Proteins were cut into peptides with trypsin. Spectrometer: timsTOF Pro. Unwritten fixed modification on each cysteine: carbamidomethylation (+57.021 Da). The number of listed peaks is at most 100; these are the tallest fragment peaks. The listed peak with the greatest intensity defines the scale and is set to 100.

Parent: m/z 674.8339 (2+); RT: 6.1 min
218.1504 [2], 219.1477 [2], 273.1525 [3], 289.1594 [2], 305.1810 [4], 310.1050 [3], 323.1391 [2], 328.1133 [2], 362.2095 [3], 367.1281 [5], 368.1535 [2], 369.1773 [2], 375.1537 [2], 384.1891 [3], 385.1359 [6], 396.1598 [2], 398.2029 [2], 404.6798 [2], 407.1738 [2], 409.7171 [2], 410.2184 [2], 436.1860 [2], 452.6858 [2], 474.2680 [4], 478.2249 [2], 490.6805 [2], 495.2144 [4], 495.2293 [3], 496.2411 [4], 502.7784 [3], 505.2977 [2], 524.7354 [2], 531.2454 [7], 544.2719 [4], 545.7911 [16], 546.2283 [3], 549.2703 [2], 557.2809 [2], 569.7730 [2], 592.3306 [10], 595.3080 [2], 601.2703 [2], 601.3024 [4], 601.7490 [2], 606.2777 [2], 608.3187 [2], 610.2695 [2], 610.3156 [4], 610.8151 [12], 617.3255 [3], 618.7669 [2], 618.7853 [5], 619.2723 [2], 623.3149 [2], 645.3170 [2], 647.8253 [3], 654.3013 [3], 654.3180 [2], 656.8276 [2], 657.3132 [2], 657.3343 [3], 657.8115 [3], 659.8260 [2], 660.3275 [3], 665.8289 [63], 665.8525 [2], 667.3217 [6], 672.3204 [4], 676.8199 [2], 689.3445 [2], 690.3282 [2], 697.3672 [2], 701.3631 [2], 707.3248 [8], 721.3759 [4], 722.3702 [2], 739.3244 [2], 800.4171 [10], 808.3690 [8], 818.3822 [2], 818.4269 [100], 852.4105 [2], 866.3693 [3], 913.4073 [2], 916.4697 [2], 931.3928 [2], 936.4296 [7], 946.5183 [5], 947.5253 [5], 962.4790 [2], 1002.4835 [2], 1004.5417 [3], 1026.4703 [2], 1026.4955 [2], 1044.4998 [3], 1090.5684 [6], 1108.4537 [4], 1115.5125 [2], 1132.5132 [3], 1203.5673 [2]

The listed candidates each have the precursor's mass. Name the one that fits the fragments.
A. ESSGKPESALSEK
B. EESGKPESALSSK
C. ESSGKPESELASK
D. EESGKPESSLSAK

D, peptide EESGKPESSLSAK.

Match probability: 0.99
Fragment assignments: y2 +AK 218.1504 | y3 +S 305.1810 | y5 +SL 505.2977 | y6 +S 592.3306 | y7 +E 721.3759 | y8 +P 818.4269 | y8++ 409.7171 | y9 +K 946.5183 | y11 +SG 1090.5684 | y11++ 545.7911 | y12++ +E 610.3156 | b5 531.2454 | b9 931.3928 | b10 +L 1044.4998 | y8-H2O 800.4171 | y12-H2O++ 601.3024 | b3-H2O 328.1133 | b4-H2O 385.1359 | b7-H2O 739.3244 | b9-H2O 913.4073 | b10-H2O 1026.4703 | precursor-H2O++ 665.8289 | y9 isotope 947.5253